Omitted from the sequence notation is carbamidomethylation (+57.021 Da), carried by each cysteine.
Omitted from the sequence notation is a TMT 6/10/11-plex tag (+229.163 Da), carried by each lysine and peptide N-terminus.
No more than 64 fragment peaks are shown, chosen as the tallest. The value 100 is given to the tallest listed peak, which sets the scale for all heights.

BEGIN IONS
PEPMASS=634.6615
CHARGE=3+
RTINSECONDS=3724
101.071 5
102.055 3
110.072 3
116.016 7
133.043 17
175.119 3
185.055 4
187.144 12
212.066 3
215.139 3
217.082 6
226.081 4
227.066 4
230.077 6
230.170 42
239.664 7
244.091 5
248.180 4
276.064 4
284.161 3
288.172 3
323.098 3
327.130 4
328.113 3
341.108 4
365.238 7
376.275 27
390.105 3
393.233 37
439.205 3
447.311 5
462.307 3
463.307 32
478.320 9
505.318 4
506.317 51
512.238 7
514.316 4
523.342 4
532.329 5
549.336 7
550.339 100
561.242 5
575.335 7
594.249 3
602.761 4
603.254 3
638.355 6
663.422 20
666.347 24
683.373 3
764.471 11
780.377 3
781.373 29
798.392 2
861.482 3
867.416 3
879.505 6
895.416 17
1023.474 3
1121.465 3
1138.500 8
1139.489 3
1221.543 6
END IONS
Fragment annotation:
376.275: y1
463.307: y2
550.339: y3
663.422: y4
764.471: y5
879.505: y6
393.233: b1
506.317: b2
666.347: b3
781.373: b4
895.416: b5
1023.474: b6
1138.500: b7
532.329: y3-H2O
861.482: y6-H2O
1121.465: b7-NH3
1221.543: b8-H2O
365.238: a1
478.320: a2
638.355: a3
867.416: a5
187.144: internal TI-CO
215.139: internal TI
217.082: internal DT
230.077: internal DN
244.091: internal QD
276.064: internal CD
390.105: internal CDN
101.071: Q immonium
133.043: C(cam) immonium
230.170: tag ion
Putative peptide: YICDNQDTISSK (confidence 99%)
Formula: C75[13C]8H134N18[15N]2O28S; Precursor mass error: +1.1 ppm; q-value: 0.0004; From protein: Albumin (ALB, P02769); Protein positions: 286-297; Order taken from the database: none

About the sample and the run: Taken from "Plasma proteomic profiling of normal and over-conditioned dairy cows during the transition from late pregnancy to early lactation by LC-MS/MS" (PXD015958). In terms of species, the sample is from Bos taurus. Sample details: strain: Holstein; material: blood plasma. For digestion, trypsin was used. The peptides were measured on Q Exactive Plus.